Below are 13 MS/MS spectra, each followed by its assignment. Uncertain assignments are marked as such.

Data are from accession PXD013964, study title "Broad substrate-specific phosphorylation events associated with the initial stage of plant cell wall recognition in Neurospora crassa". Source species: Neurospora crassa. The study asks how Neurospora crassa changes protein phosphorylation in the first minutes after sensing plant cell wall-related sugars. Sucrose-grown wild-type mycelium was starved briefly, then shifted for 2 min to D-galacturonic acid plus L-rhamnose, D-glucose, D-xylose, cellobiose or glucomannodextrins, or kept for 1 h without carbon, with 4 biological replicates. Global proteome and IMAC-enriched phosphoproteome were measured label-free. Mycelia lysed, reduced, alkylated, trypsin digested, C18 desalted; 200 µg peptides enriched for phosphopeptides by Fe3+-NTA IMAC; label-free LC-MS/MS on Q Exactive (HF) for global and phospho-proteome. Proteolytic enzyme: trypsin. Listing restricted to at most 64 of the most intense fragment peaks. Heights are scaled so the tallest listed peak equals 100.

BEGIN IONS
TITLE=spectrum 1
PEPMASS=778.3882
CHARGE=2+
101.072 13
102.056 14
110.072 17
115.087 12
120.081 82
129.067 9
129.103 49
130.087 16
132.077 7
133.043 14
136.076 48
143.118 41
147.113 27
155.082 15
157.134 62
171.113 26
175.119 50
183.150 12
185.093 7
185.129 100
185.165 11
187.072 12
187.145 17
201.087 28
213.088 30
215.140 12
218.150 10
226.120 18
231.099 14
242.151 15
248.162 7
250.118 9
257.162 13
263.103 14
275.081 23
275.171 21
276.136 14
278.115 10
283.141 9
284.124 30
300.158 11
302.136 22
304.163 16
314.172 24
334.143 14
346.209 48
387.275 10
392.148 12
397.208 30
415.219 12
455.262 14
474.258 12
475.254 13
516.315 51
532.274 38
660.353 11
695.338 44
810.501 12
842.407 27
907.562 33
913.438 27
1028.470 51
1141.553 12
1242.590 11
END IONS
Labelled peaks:
  185.13 b2
  120.08 imm. F
  157.13 a2
  1028.47 y10
  129.10 y1-18
  346.21 y4
  136.08 imm. Y
  695.34 y7
  532.27 y6
  284.12 internal-AET-18
  397.21 b4-18
  213.09 internal-ET-18
  201.09 internal-AE
  147.11 y1
  842.41 y8
  913.44 y9
  314.17 b3
  302.14 internal-AET
  275.17 y3
  187.15 internal-TI-28
  130.09 y1-17
  231.10 internal-ET
  334.14 internal-DAF
  102.06 imm. E
  101.07 internal-AG-28
  257.16 y3-18
  475.25 y5
  1141.55 y11
  215.14 internal-TI
  187.07 internal-DA
  415.22 b4
  1242.59 y12
  300.16 internal-IDA
  218.15 y2
  129.07 internal-AG
Match: IAETIDAFYGEAGAK [0.99]

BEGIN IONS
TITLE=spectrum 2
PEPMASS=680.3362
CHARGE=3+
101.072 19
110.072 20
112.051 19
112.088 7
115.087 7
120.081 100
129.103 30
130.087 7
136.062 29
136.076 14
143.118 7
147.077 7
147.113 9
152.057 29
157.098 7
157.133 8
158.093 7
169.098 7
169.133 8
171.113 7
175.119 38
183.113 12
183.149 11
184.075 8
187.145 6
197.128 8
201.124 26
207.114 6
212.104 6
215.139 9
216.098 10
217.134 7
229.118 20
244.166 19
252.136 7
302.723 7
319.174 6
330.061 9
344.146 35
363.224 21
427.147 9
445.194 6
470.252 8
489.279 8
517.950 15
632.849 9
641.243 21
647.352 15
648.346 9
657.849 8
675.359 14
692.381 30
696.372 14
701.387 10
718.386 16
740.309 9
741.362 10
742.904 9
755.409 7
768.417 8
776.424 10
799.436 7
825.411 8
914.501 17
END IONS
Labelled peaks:
  120.08 imm. F
  175.12 y1
  344.15 b3
  692.38 y14-98^2
  201.12 a2
  229.12 b2
  914.50 y10
  718.39 y8
  647.35 y7
  741.36 y14^2
  742.90 y15-98^2
  489.28 y5
  158.09 y1-17
  799.44 y9-18
  112.09 imm. R-17
  319.17 y3
  445.19 internal-DDLT
Match: LDDLTPFRS[Phospho]PVASAAVSGR [0.90] or LDDLT[Phospho]PFRSPVASAAVSGR [0.05]
Too few site-determining ions to place the modification firmly.

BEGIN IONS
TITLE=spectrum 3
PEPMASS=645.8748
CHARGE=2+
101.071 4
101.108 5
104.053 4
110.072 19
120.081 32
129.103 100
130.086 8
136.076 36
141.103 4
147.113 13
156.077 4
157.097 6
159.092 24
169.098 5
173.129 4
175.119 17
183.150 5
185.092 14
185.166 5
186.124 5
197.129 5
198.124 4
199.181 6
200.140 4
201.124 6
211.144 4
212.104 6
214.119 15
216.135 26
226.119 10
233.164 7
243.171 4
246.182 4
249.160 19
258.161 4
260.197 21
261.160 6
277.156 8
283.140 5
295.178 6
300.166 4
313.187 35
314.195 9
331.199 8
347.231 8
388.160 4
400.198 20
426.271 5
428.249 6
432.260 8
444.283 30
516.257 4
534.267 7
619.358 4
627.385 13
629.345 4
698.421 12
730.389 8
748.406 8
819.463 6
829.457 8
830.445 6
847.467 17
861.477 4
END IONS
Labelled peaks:
  313.19 internal-PSK
  120.08 imm. F
  444.28 y4
  260.20 y2
  847.47 b8
  748.41 b7
  347.23 y3
  730.39 b7-18
  829.46 b8-18
  534.27 b5
  295.18 internal-PSK-18
  830.45 b8-17
  186.12 b2
  283.14 b3-17
  169.10 b2-17
  426.27 y4-18
  101.11 a1
  300.17 b3
  629.35 b6-18
  243.17 y2-17
  516.26 b5-18
Match: KGNSFITVPSKL [0.99]

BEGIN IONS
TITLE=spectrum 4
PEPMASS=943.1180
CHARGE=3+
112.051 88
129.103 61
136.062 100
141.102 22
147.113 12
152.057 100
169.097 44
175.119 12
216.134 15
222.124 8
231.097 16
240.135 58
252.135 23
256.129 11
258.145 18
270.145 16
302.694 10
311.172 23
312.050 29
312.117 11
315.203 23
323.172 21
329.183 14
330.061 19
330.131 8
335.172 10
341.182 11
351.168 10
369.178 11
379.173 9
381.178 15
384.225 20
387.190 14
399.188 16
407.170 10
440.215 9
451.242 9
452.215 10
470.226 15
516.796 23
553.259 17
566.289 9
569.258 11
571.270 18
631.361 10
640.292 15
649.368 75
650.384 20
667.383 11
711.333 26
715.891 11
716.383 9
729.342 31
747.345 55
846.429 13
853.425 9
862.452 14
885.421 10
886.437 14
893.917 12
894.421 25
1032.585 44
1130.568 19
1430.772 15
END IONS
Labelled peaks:
  649.37 y7-98
  129.10 y1-18
  240.14 b2-18
  747.35 y7
  1032.59 y11-98
  729.34 b7
  711.33 b7-18
  252.14 internal-TPA-18
  311.17 internal-AAAP
  516.80 y11-98^2
  315.20 y3
  384.23 y4-98
  1130.57 y11
  258.15 b2
  571.27 internal-PAATET
  270.15 internal-TPA
  399.19 internal-ETPA
  1430.77 y15-98
  470.23 internal-PAATE
  640.29 b6-18
  387.19 b3
  147.11 y1
  341.18 internal-PAAT
  369.18 b3-18
  256.13 internal-PAS
  569.26 b5-18
  312.12 internal-EEA-18
  715.89 y15-98^2
  440.22 b9-18^2
  330.13 internal-EEA
Match: EKEEAAAPAATETPATEPASKPPAS[Phospho]PAK [0.90]

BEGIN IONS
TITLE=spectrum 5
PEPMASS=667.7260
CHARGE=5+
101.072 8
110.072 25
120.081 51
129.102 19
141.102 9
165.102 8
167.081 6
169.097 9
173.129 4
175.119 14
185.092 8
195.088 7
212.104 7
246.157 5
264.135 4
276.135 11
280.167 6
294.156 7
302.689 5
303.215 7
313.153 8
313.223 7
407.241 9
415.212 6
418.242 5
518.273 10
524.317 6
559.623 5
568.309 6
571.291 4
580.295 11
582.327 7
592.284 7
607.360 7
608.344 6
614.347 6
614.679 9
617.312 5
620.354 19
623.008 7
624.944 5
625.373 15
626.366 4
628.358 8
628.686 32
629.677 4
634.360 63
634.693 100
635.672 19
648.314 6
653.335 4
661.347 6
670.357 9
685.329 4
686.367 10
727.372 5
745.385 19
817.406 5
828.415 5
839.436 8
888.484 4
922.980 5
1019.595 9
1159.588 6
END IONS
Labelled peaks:
  120.08 imm. F
  110.07 imm. H
  129.10 y1-18
  745.39 y6
  625.37 b6
  580.30 y10-98^2
  670.36 internal-PPSLFQ
  1019.60 b10
  313.15 internal-PNT
  101.07 imm. Q
  303.22 y2
  313.22 b3
  607.36 b6-18
  524.32 b5
  608.34 b6-17
  1159.59 y10-98
  727.37 y6-18
  828.42 y7-98
  624.94 y15^3
  418.24 y3
  888.48 b9-18
Match: KLAPNTPPSLFQPAPSHIT[Phospho]PPHT[Phospho]PTEDRK [0.70] or KLAPNTPPSLFQPAPS[Phospho]HITPPHT[Phospho]PTEDRK [0.15]
Too few site-determining ions to place the modification firmly.

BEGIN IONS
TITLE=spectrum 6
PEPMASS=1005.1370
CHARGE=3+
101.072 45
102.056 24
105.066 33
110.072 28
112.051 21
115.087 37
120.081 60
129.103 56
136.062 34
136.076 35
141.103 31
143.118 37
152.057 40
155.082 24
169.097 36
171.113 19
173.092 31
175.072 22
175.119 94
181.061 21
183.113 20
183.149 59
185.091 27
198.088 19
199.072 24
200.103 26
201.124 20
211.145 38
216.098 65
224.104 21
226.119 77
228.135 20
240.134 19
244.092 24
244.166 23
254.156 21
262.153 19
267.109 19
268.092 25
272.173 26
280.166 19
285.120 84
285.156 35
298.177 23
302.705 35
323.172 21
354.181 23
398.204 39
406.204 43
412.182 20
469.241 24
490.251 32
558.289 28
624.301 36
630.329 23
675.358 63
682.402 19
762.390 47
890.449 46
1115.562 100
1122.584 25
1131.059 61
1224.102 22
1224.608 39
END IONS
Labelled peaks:
  1115.56 y10
  175.12 y1
  285.12 b3-98
  216.10 b2
  675.36 y6
  1131.06 y20^2
  120.08 imm. F
  762.39 y7
  890.45 y8
  101.07 imm. Q
  398.20 b4-98
  1224.61 y22^2 isotope
  136.08 imm. Y
  558.29 y10^2
  469.24 b5-98
  199.07 b2-17
  1224.10 y22^2
  198.09 b2-18
Match: SQS[Phospho]LASVPRPQMYQGSTPQQSPANAFR [0.85]

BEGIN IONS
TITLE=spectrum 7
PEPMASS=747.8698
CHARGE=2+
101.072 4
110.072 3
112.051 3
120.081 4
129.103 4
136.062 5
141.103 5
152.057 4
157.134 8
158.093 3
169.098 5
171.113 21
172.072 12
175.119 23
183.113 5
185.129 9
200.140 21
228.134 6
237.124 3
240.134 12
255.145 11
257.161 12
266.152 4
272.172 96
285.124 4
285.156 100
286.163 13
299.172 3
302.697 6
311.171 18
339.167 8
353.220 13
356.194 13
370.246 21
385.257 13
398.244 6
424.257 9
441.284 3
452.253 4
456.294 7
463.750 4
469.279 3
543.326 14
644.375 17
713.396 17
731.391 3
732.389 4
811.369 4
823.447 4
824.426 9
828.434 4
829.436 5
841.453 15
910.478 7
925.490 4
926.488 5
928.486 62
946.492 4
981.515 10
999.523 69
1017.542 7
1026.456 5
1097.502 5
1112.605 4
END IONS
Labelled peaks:
  285.16 b3
  272.17 y2
  999.52 y10-98
  928.49 y9-98
  175.12 y1
  370.25 a4
  200.14 internal-NI-28
  171.11 b2
  713.40 y7-98
  644.38 y6
  841.45 y8-98
  543.33 y5
  385.26 y3
  356.19 internal-GNIA
  172.07 internal-GN
  257.16 a3
  255.15 y2-17
  185.13 internal-IA
  157.13 internal-IA-28
  456.29 y4
  398.24 b4
  228.13 internal-NI
  1026.46 y9
  1097.50 y10
  1112.61 y11-98
  452.25 b5-17
  811.37 y7
  101.07 imm. Q
  441.28 a5
  469.28 b5
  299.17 internal-NIA
  158.09 y1-17
Match: LGNIASQS[Phospho]TSAIPR [0.98]

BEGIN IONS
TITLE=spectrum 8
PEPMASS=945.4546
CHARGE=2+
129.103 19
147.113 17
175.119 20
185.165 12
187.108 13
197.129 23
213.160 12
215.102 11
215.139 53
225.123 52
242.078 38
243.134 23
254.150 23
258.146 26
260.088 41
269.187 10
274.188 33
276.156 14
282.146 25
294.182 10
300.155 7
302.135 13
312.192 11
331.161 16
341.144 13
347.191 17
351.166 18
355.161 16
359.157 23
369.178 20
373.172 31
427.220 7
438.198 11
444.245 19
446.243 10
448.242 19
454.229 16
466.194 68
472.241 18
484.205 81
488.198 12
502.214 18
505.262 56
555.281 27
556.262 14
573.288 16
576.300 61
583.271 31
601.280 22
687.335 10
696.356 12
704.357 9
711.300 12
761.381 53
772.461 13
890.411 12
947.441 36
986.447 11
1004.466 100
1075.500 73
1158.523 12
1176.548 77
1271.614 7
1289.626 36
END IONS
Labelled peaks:
  1004.47 y11
  484.21 b5-18
  1176.55 y13
  1075.50 y12
  576.30 y6
  505.26 y5
  215.14 a2
  761.38 y8
  225.12 b2-18
  260.09 internal-GSD
  242.08 internal-GSD-18
  1289.63 y14
  947.44 y10
  373.17 internal-LGSD
  583.27 b6-18
  258.15 y2-18
  282.15 b3-18
  243.13 b2
  359.16 internal-GSDV
  601.28 b6
  369.18 b4-18
  129.10 y1-18
  448.24 y4
  502.21 b5
  147.11 y1
  347.19 y3
  573.29 a6
  276.16 y2
  302.14 internal-SDV
  187.11 internal-DV-28
  1158.52 y13-18
  213.16 internal-VL
  890.41 y9
  696.36 b7-18
  185.17 internal-VL-28
  215.10 internal-DV
  986.45 y11-18
  687.34 y7-17
  704.36 y7
  300.16 b3
  1271.61 y14-18
Match: ELGSDVLTAGGEGQAGTAEK [0.99]

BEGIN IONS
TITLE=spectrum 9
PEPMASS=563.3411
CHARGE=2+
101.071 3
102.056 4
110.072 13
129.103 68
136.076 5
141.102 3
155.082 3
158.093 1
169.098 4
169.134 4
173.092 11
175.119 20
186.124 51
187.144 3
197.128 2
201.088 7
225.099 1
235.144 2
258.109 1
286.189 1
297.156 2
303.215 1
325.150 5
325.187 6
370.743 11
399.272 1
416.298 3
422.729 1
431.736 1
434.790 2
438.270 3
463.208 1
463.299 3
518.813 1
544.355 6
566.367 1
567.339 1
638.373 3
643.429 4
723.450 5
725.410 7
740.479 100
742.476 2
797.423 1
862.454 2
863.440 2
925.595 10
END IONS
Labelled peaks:
  740.48 y6
  186.12 internal-GK
  175.12 y1
  173.09 a2
  370.74 y6^2
  925.60 y8
  201.09 b2
  544.36 y4
  325.19 internal-PVQ
  723.45 y6-17
  643.43 y5
  169.13 internal-PV-28
  102.06 imm. E
  438.27 internal-PVQL
  463.30 y8^2
  101.07 imm. Q
  416.30 y3
  434.79 y7^2
  197.13 internal-PV
  518.81 y9-18^2
  399.27 y3-17
  303.22 y2
  286.19 y2-17
  258.11 b3
  566.37 internal-PVQLK
  158.09 y1-17
Match: AEGKPVQLKR [0.99]

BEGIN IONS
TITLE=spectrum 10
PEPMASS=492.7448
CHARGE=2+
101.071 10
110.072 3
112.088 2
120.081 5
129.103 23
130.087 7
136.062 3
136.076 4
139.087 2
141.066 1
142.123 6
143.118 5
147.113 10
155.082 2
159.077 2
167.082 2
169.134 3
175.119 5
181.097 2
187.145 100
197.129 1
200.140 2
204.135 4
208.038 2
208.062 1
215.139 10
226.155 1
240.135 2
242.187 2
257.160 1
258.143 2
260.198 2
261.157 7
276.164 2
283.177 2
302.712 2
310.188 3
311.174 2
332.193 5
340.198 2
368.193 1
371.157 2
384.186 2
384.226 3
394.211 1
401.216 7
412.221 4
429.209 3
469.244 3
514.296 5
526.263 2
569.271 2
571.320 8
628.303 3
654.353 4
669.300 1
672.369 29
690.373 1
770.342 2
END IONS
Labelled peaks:
  187.15 a2
  672.37 y8-98
  129.10 y1-18
  215.14 b2
  147.11 y1
  571.32 y7-98
  401.22 y5-98
  261.16 y3
  130.09 y1-17
  514.30 y6-98
  332.19 y4
  204.14 y2
  159.08 internal-TG
  770.34 y8
  141.07 internal-TG-18
  669.30 y7
  197.13 b2-18
Match: TITGLS[Phospho]AGGK [0.90]

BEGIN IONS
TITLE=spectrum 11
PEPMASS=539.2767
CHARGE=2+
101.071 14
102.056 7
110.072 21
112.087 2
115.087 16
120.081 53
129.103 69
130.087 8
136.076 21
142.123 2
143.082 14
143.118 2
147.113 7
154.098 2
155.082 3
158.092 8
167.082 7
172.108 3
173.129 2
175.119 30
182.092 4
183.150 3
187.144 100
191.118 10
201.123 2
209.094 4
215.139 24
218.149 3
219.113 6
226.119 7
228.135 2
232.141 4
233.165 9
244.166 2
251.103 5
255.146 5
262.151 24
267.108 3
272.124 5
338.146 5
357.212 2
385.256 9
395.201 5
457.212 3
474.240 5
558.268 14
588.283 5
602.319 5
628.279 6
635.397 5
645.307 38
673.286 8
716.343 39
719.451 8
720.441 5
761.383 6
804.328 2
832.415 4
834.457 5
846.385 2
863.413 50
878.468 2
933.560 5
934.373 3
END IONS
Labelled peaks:
  187.14 a2
  120.08 imm. F
  863.41 y8
  716.34 y7
  645.31 y6
  175.12 y1
  215.14 b2
  101.07 imm. Q
  191.12 internal-FA-28
  158.09 y1-17
  219.11 internal-FA
  628.28 y6-17
  588.28 y5
  474.24 y4
  457.21 y4-17
  112.09 imm. R-17
  846.39 y8-17
Match: TLFAGNNGQR [0.99]

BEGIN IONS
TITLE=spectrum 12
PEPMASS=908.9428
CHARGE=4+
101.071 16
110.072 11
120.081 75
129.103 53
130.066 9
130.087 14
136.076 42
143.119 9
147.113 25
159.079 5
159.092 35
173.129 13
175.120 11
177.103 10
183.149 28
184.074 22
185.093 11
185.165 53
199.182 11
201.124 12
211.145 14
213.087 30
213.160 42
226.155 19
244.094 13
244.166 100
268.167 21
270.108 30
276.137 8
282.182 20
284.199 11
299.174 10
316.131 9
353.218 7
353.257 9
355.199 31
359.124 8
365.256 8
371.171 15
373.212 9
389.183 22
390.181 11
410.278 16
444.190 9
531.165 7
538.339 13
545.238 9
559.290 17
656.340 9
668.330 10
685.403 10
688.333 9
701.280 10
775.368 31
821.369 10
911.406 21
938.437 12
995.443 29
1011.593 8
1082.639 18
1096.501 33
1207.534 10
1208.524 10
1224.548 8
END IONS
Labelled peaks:
  244.17 y2
  120.08 imm. F
  185.17 a2
  129.10 y1-18
  213.16 b2
  136.08 imm. Y
  159.09 imm. W
  1096.50 y9
  775.37 y6
  355.20 y3-18
  213.09 internal-DP
  270.11 internal-PDG
  995.44 y8
  183.15 internal-PL-28
  147.11 y1
  268.17 internal-PIG
  282.18 internal-PLA
  226.16 y2-18
  1082.64 b11
  559.29 y4
  101.07 imm. Q
  410.28 internal-AKPL
  130.09 y1-17
  211.15 internal-PL
  244.09 internal-DQ
  938.44 y7
  185.09 internal-DP-28
  284.20 b3
  390.18 internal-ANFG
  299.17 internal-LAN
  1207.53 y10-17
  373.21 y3
  688.33 y5
  316.13 internal-EW
  656.34 b7-17
  545.24 internal-PDGFQ
  359.12 internal-DDQ
  1011.59 b10
  1224.55 y10
  276.14 internal-FQ
Match: VLANFGAKPLAPIGLGDDQDPDGFQTGYSEWEPK [0.90]

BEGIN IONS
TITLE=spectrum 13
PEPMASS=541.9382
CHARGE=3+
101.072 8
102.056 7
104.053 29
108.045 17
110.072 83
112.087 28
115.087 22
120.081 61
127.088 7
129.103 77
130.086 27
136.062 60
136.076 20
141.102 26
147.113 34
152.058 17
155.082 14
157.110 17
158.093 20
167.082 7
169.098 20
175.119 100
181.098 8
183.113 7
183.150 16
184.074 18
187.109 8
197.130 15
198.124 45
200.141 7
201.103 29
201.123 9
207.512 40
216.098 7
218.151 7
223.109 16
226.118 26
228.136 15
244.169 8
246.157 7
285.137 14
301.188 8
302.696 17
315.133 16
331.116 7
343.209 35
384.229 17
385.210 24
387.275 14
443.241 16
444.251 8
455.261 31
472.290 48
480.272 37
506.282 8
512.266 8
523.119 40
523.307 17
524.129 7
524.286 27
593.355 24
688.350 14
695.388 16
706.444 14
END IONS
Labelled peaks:
  175.12 y1
  110.07 imm. H
  480.27 y4
  343.21 y3
  112.09 imm. R-17
  593.36 y5
  158.09 y1-17
  157.11 y1-18
  706.44 y6
  506.28 y9-17^2
  101.07 imm. Q
  246.16 y2
Match: TS[Phospho]VLDQGHLIHPAR [0.85]